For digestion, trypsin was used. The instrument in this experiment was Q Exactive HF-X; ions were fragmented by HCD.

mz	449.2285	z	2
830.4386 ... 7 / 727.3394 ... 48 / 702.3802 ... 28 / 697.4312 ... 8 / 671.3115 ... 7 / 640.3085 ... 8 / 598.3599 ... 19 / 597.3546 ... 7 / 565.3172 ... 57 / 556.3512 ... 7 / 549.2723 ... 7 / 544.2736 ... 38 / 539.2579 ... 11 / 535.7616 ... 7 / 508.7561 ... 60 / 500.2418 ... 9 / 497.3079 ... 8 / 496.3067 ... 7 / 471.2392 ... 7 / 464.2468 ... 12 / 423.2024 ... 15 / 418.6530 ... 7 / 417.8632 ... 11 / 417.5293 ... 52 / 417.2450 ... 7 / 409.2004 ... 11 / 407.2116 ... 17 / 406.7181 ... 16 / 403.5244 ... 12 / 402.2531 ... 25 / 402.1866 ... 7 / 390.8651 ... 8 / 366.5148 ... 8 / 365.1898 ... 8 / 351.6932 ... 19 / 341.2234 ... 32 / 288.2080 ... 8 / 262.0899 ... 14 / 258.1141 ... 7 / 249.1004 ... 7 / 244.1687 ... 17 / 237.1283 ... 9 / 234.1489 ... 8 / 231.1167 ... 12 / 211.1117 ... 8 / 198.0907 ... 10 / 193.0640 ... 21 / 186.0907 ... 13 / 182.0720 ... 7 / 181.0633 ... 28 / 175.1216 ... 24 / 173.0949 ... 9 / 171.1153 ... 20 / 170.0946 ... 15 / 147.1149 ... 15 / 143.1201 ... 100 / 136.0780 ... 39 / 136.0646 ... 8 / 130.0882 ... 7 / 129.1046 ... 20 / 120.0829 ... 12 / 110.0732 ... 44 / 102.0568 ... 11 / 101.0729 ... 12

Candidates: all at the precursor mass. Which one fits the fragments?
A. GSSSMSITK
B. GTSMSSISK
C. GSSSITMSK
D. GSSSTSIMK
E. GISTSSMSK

E; GISTSSMSK. The number of matched b and y ions is 1 for A, 2 for B, 3 for C, 1 for D and 7 for E.

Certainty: confident
Peak assignments: 147.1149 y1 +K, 234.1489 y2 +S, 365.1898 y3 +M, 539.2579 y5 +SS, 640.3085 y6 +T, 727.3394 y7 +S, 171.1153 b2 +GI, 129.1046 y1-H2O, 130.0882 y1-NH3, 143.1201 a2
Apparently also in the isolation window: NM(ox)AGEQHYNLR [z=3] - 175.1216 y1, 262.0899 b2, 288.2080 y2, 402.2531 y3, 565.3172 y4, 702.3802 y5, 830.4386 y6